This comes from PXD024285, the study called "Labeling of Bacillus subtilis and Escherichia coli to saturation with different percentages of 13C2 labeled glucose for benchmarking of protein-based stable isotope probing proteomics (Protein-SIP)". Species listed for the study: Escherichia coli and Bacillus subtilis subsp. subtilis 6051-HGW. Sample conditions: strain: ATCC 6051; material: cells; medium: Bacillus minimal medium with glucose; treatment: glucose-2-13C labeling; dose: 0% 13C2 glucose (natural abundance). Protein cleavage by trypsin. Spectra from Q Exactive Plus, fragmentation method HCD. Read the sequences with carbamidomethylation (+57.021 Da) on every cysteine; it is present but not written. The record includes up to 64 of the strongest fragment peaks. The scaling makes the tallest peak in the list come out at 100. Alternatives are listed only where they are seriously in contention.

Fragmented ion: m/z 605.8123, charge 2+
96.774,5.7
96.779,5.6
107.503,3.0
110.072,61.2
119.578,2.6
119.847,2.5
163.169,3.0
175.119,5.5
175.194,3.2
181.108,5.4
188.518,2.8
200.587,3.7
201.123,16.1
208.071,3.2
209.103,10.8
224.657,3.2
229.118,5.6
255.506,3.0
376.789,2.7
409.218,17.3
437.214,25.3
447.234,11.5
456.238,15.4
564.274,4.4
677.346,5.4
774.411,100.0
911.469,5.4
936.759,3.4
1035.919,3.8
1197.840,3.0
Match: DIAHPINSSTR
Probability correct: 0.99
Modifications: none
Molecular formula: C50H83N17O18
Theoretical neutral mass: 1209.6102 Da
Precursor mass error: -0.1 ppm
Intensity explained: 83%
Cleavages seen: 5 of 10
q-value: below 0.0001
Annotation: 175.119 y1, 564.274 y5, 774.411 y7, 911.469 y8, 456.238 y8(2+), 229.118 b2, 437.214 b4, 447.234 y8-18(2+), 201.123 a2, 409.218 a4, 181.108 internal AH-28, 209.103 internal AH, 110.072 immonium H